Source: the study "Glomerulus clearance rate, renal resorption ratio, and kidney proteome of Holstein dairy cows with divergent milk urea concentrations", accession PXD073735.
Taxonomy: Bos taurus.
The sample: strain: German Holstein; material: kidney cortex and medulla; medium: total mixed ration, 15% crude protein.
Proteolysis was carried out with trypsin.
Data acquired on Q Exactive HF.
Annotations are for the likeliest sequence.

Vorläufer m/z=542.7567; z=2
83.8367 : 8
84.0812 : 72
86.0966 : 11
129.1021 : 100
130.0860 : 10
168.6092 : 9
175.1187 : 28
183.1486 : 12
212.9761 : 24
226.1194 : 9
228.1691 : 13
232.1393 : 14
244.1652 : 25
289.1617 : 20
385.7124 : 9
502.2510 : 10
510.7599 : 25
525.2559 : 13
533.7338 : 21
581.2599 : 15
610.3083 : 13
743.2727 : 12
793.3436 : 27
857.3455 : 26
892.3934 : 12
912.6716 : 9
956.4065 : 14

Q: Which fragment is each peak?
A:
Imm-K-NH3: 84.0812
y1: 175.1187
b2: 228.1691
y2: 289.1617
p-CH4SO^2+: 510.7599
y4: 581.2599
y6-CH4SO: 793.3436
y6: 857.3455
b7-H2O: 892.3934
y7: 956.4065

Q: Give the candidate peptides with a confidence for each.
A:
  KVM[Oxidation]EYENR [99%]

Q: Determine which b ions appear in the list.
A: b2.

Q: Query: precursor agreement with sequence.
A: A theoretical m/z of 542.7582 puts the error at -2.8 ppm.

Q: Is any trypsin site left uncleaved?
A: 1, located after K1.

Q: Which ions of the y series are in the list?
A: y1, y2, y4, y6 and y7.